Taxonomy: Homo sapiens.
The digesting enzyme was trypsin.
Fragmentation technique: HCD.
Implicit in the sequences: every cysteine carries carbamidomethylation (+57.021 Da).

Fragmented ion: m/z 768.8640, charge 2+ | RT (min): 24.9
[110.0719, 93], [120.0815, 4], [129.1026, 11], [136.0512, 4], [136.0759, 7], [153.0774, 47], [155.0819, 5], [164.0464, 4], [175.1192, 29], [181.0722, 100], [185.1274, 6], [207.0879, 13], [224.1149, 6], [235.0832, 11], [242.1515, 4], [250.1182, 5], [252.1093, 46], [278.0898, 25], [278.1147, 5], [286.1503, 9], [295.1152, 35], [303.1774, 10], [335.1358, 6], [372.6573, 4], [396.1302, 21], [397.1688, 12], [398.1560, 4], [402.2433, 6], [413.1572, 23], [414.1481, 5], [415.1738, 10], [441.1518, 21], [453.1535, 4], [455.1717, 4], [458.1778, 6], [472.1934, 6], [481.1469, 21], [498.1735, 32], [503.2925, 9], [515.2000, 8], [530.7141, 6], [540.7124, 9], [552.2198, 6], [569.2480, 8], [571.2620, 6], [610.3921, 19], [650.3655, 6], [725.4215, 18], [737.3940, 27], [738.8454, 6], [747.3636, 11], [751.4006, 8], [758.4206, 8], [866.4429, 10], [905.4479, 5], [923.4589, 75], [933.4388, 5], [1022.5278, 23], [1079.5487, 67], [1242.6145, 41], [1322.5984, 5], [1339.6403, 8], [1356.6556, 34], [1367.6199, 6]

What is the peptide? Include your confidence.
[+43.0058]-HNYGVGESFTVQR
Estimated confidence: confident

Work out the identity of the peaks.
110.0719 is immonium H | 120.0815 is immonium F | 136.0759 is immonium Y | 153.0774 is a1 | 175.1192 is y1 | 181.0722 is b1 | 250.1182 is internal-NY-CO | 278.0898 is b2-NH3 | 278.1147 is internal-NY | 286.1503 is y2-NH3 | 295.1152 is b2 | 303.1774 is y2 | 335.1358 is internal-NYG | 402.2433 is y3 | 441.1518 is b3-NH3 | 458.1778 is b3 | 498.1735 is b4-NH3 | 503.2925 is y4 | 515.2000 is b4 | 650.3655 is y5 | 737.3940 is y6 | 866.4429 is y7 | 905.4479 is y8-H2O | 923.4589 is y8 | 1022.5278 is y9 | 1079.5487 is y10 | 1242.6145 is y11 | 1339.6403 is y12-NH3 | 1356.6556 is y12

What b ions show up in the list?
b1, b2, b3 and b4.